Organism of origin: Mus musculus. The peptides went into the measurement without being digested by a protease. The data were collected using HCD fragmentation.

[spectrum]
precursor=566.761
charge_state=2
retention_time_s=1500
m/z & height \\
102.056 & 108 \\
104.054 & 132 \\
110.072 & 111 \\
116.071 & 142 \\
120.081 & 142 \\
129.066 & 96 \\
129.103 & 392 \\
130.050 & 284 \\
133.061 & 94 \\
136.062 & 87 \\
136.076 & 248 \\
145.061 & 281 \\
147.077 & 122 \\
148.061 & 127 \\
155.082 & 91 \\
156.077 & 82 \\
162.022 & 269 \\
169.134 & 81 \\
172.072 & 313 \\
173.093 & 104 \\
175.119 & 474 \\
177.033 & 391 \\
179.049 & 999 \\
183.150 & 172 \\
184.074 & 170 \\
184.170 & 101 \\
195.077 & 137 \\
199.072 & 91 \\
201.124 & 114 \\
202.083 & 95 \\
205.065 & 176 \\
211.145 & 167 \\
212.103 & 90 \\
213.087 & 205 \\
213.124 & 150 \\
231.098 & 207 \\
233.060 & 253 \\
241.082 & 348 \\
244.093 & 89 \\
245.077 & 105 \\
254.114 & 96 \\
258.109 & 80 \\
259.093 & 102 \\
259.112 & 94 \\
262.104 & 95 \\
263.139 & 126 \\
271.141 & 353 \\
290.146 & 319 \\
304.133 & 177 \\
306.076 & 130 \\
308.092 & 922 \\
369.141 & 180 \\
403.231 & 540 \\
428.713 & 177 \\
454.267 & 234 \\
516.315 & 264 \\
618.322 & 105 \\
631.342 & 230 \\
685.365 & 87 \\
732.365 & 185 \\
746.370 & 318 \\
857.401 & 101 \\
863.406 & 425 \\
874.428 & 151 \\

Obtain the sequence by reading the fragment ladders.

The neutral mass calculated from the precursor m/z 566.761 and charge 2+ is 1131.507 Da.

Take water plus a proton (19.018) as the start and read the y series from the C-terminus:
y1 175.119: +156.101 = R
y2 290.146: +115.027 = D
y3 403.231: +113.085 = L/I
y4 516.315: +113.084 = L/I
y5 631.342: +115.027 = D
y6 746.370: +115.028 = D
y7 874.428: +128.058 = Q
Intact peptide (MH+) less the final y ion: 258.09 = possibly E + E

From these steps alone: <gap 258.09>QDDLLDR. Each L may be isoleucine.

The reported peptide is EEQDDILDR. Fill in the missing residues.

258.09: EE, 258.085 by calculation
The peptide's calculated mass is 1131.504 Da.

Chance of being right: 0.99
Explained peaks: 175.119 [y1]; 290.146 [y2]; 403.231 [y3]; 516.315 [y4]; 631.342 [y5]; 746.370 [y6]; 874.428 [y7]; 259.093 [b2]; 857.401 [y7-17]; 428.713 [y7-18^2+]; 241.082 [b2-18]; 369.141 [b3-18]; 102.056 [a1]; 231.098 [a2]